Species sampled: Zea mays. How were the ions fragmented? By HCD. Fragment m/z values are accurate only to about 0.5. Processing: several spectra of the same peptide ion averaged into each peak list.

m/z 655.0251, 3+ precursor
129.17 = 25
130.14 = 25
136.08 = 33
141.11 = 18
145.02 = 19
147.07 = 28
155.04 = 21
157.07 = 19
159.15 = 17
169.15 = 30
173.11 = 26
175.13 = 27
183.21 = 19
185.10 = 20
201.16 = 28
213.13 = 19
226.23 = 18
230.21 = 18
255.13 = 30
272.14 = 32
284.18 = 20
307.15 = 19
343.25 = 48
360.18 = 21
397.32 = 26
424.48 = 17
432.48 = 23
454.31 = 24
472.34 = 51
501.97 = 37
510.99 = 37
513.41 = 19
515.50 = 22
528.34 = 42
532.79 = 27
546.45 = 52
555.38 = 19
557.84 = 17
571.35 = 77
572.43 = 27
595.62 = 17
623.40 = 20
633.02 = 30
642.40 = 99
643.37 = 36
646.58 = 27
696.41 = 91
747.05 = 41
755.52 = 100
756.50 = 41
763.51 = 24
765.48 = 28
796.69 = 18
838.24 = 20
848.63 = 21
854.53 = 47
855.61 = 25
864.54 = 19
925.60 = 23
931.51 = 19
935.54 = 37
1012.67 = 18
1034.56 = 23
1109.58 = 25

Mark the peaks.
  175.13 y1 +R
  272.14 y2 +P
  343.25 y3 +A
  472.34 y4 +E
  571.35 y5 +V
  642.40 y6 +A
  755.52 y7 +L
  854.53 y8 +V
  925.60 y9 +A
  1012.67 y10 +S
  129.17 b2²⁺ +KQ
  528.34 b5 +EAA
  696.41 b7 +PA
  397.32 b8²⁺ +P
  864.54 b9 +A
  1109.58 b12 +SSA
  555.38 b12²⁺
  454.31 y4-H2O
  510.99 b11-H2O²⁺
  546.45 b12-H2O²⁺
  765.48 a8
  572.43 y5 isotope
  643.37 y6 isotope
  756.50 y7 isotope
  855.61 y8 isotope

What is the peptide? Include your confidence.
1) KQEAAPAPASSAVLAVEAPR	99%